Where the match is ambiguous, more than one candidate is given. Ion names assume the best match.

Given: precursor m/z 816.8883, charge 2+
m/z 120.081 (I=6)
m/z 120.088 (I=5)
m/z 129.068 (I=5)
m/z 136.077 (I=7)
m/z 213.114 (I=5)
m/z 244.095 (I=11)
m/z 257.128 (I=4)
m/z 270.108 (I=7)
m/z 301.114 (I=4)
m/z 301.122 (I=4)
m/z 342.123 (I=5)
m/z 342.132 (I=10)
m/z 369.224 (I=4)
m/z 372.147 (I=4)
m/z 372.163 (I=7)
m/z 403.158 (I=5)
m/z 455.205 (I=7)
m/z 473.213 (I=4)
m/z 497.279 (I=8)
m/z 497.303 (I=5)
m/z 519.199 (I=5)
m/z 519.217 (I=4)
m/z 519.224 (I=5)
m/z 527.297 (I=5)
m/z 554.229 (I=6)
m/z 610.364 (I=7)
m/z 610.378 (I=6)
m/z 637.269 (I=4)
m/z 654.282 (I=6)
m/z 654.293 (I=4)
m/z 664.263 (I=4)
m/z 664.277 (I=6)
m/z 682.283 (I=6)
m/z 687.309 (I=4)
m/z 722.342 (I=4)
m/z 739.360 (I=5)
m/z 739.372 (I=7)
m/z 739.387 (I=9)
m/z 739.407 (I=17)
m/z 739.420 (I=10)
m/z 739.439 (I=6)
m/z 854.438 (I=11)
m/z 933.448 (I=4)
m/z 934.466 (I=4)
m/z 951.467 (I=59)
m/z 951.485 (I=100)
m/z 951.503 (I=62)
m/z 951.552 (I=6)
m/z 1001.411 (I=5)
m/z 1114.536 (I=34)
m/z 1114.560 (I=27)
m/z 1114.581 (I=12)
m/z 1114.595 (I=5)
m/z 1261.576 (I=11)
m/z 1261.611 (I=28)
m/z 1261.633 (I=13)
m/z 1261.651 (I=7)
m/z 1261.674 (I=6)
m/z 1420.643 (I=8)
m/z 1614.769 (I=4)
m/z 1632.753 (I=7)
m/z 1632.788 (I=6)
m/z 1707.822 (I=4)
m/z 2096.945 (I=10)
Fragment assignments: 120.081: immonium F; 129.068: b2; 136.077: immonium Y; 244.095: b3; 301.114: b4; 369.224: y3; 372.147: b5; 497.279: y4; 519.217: b6; 610.364: y5; 654.282: a7; 664.277: b7-H2O; 682.283: b7; 739.372: internal-PDEIQR; 739.407: y6; 854.438: y7; 934.466: y8-NH3; 951.485: y8; 1114.560: y9; 1261.611: y10; 1420.643: b13; 1632.753: parent
Proposed peptide: GADGAFYPDEIQRPP - very strong
Mass error: +2.5 ppm
Share of listed intensity explained: 42%
Protein: Tax1-binding protein 1 (TAX1BP1, Q86VP1)
Neutral mass: 1631.762 Da
Residues whose order the peaks leave open: G1-A2

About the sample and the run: Sampled organism(s): Homo sapiens. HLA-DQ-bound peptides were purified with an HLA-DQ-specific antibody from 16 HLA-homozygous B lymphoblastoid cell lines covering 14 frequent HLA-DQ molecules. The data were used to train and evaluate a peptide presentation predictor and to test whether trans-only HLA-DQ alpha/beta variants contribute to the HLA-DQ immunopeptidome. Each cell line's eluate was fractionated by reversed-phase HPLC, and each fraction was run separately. Recorded for this sample: run type: fraction series; strain: IHW09084; material: HLA-homozygous B lymphoblastoid cells; medium: RPMI with 15% fetal bovine serum and sodium pyruvate; extract: HLA-DQ-bound peptides (SPVL3 antibody affinity eluate); fraction: RP-HPLC fraction 21. Measurement was carried out with no protease digestion. Instrument: TripleTOF 5600.